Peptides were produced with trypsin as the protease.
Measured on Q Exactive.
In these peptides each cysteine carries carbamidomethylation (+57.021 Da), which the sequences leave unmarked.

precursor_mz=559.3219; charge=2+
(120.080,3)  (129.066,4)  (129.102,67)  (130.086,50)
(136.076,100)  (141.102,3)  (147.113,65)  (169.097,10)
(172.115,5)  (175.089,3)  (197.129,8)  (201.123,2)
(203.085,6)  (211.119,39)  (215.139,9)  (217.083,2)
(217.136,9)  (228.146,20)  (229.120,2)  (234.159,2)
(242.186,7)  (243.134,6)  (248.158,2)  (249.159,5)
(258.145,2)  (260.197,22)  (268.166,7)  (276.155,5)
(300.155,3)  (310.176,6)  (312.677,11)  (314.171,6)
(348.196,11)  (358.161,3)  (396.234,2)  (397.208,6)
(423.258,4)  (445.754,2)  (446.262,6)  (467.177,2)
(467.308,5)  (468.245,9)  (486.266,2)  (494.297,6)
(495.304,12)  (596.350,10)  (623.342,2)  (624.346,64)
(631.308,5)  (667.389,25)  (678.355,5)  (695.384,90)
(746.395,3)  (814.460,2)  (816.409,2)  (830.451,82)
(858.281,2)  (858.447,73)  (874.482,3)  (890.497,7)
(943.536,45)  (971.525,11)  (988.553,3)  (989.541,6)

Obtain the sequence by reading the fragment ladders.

The precursor, m/z 559.3219 with charge state 2+, has neutral mass 1116.629 Da.

y ions in order from the C-terminus, measured from water plus a proton (19.018):
y1 147.113: +128.095 = K
y2 260.197: +113.084 = L/I
y3 423.258: +163.061 = Y
y4 494.297: +71.039 = A
y5 623.342: +129.045 = E
y? 890.497: +267.155 = a stretch of undetermined residues
What remains between the final y ion and the whole peptide (MH+)? 227.14 = a gap that may be A + R, or L/I + N, or Q + V (this step gives no order)

The b series is read from the N-terminus and starts from a proton (1.007):
b2 228.146: +227.139 = a gap that may be A + R, or L/I + N, or Q + V (this step gives no order)
b4 396.234: +168.088 = a gap that may be A + P (this step gives no order)
b5 495.304: +99.070 = V
b6 624.346: +129.042 = E
b7 695.384: +71.038 = A
b8 858.447: +163.063 = Y
b9 971.525: +113.078 = L/I
How far from the last b ion to MH+ minus water? 128.10 = K

That gives [gap 227.139][gap 168.088]VEAYLK; these steps do not settle the rest. L is written for L/I.

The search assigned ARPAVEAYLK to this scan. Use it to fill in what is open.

227.139 Da is AR, whose residues add up to 227.138.
168.088 Da is PA, whose residues add up to 168.090.
The peptide's calculated mass is 1116.629 Da.

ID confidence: 99%
Annotation:
  147.113 y1
  260.197 y2
  423.258 y3
  494.297 y4
  623.342 y5
  890.497 y8
  445.754 y8(2+)
  228.146 b2
  396.234 b4
  495.304 b5
  248.158 b5(2+)
  624.346 b6
  312.677 b6(2+)
  695.384 b7
  348.196 b7(2+)
  858.447 b8
  971.525 b9
  486.266 b9(2+)
  129.102 y1-H2O
  130.086 y1-NH3
  242.186 y2-H2O
  211.119 b2-NH3
  678.355 b7-NH3
  467.308 a5
  596.350 a6
  667.389 a7
  830.451 a8
  943.536 a9
  141.102 internal-PA-CO
  169.097 internal-PA
  201.123 internal-VE-CO
  229.120 internal-VE
  268.166 internal-PAV
  300.155 internal-AVE
  397.208 internal-PAVE
  468.245 internal-PAVEA
  631.308 internal-PAVEAY
  136.076 immonium Y